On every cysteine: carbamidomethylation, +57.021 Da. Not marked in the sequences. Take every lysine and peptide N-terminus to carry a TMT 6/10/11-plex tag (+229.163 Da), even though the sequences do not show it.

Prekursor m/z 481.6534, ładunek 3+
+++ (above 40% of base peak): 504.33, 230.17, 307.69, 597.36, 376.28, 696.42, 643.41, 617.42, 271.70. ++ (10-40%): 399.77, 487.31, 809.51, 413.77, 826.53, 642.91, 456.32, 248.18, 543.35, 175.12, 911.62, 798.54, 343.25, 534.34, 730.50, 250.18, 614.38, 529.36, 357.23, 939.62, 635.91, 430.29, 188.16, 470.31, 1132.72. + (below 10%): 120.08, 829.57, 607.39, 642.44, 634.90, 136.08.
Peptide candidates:
  IRDVLIQK (99%)
Mods: only the fixed ones | Formula: C60[13C]8H121N15[15N]2O16 | Mass error: -0.2 ppm | Share of listed intensity explained: 71% | Precursor neutral mass: 1441.938 Da
Assigned peaks:
376.28: y1
504.33: y2
617.42: y3
730.50: y4
829.57: y5
343.25: b1
250.18: b2²⁺
614.38: b3
307.69: b3²⁺
357.23: b4²⁺
826.53: b5
413.77: b5²⁺
939.62: b6
470.31: b6²⁺
534.34: b7²⁺
487.31: y2-NH3
597.36: b3-NH3
696.42: b4-NH3
809.51: b5-NH3
798.54: a5
911.62: a6
230.17: intact tag

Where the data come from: Taxonomy: Homo sapiens. Sample conditions: material: lung tissue; clinical group: never-smoker lung adenocarcinoma without EGFR or ALK alteration; extract: tryptic peptides, high-pH reversed-phase fraction, global proteome; fraction: 21. Protease used: trypsin. Data were collected with HCD fragmentation on Q Exactive.